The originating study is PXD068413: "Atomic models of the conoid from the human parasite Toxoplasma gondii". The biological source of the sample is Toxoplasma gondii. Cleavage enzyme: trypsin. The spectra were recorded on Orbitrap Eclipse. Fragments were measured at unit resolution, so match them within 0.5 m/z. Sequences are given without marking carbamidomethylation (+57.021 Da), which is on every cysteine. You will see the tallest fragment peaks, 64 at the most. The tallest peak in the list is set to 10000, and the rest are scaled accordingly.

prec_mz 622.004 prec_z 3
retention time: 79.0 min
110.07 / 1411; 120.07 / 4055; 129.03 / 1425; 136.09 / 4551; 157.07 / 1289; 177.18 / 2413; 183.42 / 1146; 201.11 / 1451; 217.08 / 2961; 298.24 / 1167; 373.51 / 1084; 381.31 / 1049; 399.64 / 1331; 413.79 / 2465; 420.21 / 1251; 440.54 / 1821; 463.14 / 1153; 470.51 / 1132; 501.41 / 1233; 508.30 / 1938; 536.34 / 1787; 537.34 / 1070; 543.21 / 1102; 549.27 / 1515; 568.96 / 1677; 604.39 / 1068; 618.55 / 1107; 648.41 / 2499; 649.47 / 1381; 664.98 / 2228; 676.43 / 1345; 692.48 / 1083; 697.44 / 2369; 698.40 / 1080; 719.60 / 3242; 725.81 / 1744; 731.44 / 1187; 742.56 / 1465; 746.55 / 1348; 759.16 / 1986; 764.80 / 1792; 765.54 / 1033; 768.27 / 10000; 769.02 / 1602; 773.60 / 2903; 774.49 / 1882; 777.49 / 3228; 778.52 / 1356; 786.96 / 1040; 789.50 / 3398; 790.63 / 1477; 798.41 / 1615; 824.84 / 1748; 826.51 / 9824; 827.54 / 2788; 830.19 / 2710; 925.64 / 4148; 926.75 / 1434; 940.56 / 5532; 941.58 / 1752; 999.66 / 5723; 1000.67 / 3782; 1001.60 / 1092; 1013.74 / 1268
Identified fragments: 692.48 -> y6, 789.50 -> y7 +P, 999.66 -> y9 +PL, 568.96 -> y10^2+ +H, 719.60 -> y13^2+ +SLT, 768.27 -> y14^2+ +P, 824.84 -> y15^2+ +L, 217.08 -> b2 +TD, 110.07 -> Imm-H, 120.07 -> Imm-F, 790.63 -> y7 M+1, 1000.67 -> y9 M+1
Candidate peptides:
  TDLPSLTHPLPFSVSPR - almost certain
Modifications: none
Formula: C85H134N22O25
Matched intensity: 29%
Protein match: Uncharacterized protein (TGME49_201270, S8GP32)
Location: 389-405
Observed mass: 1862.990 Da
Order not shown by the fragments: T1-D2, S5-T7, P9-L10, F12-R17